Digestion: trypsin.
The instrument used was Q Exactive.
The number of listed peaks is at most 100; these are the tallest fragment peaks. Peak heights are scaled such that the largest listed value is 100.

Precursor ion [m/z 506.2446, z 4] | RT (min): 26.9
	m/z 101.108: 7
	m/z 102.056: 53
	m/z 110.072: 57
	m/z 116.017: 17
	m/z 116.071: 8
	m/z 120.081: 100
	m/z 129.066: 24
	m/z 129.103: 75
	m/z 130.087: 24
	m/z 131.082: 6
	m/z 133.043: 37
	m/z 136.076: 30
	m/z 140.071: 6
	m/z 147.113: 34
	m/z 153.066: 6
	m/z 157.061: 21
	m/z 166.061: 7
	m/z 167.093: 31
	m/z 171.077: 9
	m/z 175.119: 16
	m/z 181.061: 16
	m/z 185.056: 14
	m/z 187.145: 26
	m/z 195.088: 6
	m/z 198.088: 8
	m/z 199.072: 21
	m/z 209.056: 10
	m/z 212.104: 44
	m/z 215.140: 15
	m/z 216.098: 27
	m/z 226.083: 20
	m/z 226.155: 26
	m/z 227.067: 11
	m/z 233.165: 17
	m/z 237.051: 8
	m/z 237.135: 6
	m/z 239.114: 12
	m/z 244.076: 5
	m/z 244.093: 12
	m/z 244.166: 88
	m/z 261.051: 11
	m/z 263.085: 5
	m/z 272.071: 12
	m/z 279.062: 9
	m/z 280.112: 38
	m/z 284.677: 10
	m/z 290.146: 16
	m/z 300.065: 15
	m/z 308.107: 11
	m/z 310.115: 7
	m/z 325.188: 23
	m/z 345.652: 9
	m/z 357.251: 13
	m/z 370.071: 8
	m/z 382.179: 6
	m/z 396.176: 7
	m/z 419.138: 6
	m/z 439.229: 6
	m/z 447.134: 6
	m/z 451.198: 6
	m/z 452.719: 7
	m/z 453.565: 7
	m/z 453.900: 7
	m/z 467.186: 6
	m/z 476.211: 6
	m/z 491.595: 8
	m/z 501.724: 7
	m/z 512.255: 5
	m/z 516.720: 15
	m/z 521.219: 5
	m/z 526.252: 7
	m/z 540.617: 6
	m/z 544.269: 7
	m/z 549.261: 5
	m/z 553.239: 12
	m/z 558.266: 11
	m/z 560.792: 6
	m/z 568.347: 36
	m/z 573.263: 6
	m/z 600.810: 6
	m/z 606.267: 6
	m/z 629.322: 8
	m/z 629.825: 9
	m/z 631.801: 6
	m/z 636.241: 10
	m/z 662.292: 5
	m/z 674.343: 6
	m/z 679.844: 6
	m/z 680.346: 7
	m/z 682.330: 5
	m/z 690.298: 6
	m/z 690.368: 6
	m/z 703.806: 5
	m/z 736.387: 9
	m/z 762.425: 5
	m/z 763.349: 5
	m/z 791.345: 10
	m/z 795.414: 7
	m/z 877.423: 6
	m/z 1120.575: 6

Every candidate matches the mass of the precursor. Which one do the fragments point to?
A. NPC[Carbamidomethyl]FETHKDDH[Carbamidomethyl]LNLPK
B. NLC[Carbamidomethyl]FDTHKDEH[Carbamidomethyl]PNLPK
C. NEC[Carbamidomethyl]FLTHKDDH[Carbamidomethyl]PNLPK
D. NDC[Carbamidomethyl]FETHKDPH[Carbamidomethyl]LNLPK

C, sequence NEC[Carbamidomethyl]FLTHKDDH[Carbamidomethyl]PNLPK. The counts of b and y ions that match are 4 for A, 6 for B, 14 for C and 4 for D.

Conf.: probable
Explained peaks: 147.113 -> y1, 244.166 -> y2, 357.251 -> y3, 568.347 -> y5, 284.677 -> y5^2+, 762.425 -> y6, 439.229 -> y7^2+, 1120.575 -> y9, 560.792 -> y9^2+, 629.322 -> y10^2+, 679.844 -> y11^2+, 453.565 -> y11^3+, 736.387 -> y12^2+, 244.093 -> b2, 129.103 -> y1-H2O, 130.087 -> y1-NH3, 226.155 -> y2-H2O, 226.083 -> b2-H2O, 227.067 -> b2-NH3, 216.098 -> a2, 325.188 -> int(PNL), 553.239 -> int(KDDH[Carbamidomethyl]), 101.108 -> imm K, 102.056 -> imm E, 110.072 -> imm H, 120.081 -> imm F, 133.043 -> imm C(cam), 453.900 -> y11^3+ 13C, 629.825 -> y10^2+ 13C, 680.346 -> y11^2+ 13C